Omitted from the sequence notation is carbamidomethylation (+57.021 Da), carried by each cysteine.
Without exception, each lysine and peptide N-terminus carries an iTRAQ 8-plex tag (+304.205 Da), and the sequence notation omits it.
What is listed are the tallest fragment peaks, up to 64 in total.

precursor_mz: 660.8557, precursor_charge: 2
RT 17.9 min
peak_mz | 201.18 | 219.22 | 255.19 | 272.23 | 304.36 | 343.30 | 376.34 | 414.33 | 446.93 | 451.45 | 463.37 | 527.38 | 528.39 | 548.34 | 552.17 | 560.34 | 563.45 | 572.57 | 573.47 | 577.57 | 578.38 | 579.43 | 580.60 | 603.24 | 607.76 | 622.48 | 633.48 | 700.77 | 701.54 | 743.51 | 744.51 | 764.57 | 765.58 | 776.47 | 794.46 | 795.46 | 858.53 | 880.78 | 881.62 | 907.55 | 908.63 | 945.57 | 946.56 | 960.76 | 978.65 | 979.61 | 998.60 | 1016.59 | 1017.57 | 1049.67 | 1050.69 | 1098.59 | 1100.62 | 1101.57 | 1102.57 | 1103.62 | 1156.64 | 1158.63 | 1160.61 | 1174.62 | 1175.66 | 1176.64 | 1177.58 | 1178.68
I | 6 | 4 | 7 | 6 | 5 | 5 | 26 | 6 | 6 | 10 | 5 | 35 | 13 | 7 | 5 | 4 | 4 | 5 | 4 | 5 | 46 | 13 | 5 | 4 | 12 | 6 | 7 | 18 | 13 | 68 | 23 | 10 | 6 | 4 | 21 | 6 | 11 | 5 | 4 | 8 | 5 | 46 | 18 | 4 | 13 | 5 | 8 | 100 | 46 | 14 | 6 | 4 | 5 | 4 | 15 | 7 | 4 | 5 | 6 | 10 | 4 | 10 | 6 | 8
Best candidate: ASDSELAAPR
How sure: 0.99
Other candidates: none
Elemental formula: C48[13C]7H93N16[15N]O20
Monoisotopic mass: 1319.6988 Da
Error: -1.5 ppm
Intensity explained: 51%
Neutral mass: 1319.697 Da
Peak assignments: y2-NH3 = 255.19, y2 = 272.23, y3 = 343.30, b1 = 376.34, y4 = 414.33, b2 = 463.37, y5 = 527.38, y5 iso1 = 528.39, b3-H2O = 560.34, b3 = 578.38, b3 iso1 = 579.43, y7 = 743.51, y7 iso1 = 744.51, b5-H2O = 776.47, b5 = 794.46, b5 iso1 = 795.46, y8 = 858.53, b6 = 907.55, b6 iso1 = 908.63, y9 = 945.57, y9 iso1 = 946.56, b7 = 978.65, b7 iso1 = 979.61, b8 = 1049.67, b8 iso1 = 1050.69

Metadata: The sample is from Rattus rattus. Recorded for this sample: material: INS-1E insulinoma cells; strain: INS-1E. Digestion enzyme: trypsin. MS/MS on LTQ Orbitrap Velos, fragmentation by CID. Low-resolution MS/MS; allow 0.5 m/z on fragment masses.